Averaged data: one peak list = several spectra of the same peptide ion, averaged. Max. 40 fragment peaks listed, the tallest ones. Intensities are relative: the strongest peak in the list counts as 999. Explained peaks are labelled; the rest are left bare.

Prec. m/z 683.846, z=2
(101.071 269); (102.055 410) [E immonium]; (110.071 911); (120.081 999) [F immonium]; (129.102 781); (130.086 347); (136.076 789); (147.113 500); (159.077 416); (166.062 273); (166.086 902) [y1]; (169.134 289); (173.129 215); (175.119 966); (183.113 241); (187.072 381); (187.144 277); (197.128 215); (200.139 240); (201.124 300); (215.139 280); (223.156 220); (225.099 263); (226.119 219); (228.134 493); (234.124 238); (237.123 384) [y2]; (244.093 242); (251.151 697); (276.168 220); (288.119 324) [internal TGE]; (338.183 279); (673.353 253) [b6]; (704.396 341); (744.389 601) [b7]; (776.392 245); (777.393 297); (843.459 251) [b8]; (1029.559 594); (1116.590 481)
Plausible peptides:
* KTNDTLAVTGEAF - 90%
Modifications: none; Calculated monoisotopic mass: 1365.6776 Da; Cleavages seen: 5 of 12

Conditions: The material is from Escherichia coli. Fragment ions were generated by HCD.